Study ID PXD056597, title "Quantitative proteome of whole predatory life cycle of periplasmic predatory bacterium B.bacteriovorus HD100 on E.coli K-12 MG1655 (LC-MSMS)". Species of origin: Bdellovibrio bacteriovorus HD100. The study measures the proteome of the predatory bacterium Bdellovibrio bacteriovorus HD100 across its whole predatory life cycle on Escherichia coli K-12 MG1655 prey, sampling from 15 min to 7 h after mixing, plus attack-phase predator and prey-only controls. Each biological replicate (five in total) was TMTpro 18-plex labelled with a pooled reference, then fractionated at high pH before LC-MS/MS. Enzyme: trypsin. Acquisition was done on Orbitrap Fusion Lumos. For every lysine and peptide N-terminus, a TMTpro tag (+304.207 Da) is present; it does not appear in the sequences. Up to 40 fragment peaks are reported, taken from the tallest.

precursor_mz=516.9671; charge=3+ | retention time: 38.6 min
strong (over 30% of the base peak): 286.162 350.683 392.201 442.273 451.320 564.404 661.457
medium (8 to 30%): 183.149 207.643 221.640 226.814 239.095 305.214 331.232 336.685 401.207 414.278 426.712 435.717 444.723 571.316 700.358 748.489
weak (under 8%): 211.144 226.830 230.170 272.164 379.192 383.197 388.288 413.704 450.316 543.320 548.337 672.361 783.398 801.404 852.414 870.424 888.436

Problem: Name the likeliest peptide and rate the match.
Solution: HEETSPIK - 99%

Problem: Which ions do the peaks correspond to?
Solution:
- y1, 451.320
- y3, 661.457
- b1, 442.273
- b3²⁺, 350.683
- b4-H2O²⁺, 392.201
- y2, 564.404
- b2²⁺, 286.162
- b2, 571.316
- y3²⁺, 331.232
- b3, 700.358
- b1²⁺, 221.640
- b4²⁺, 401.207
- int. PI-CO, 183.149
- b5-H2O²⁺, 435.717
- a1, 414.278
- y4, 748.489
- b5²⁺, 444.723
- intact tag, 305.214
- b5-H2O, 870.424
- b4, 801.404
- b4-H2O, 783.398
- b5, 888.436
- int. PI, 211.144
- a3, 672.361
- a2, 543.320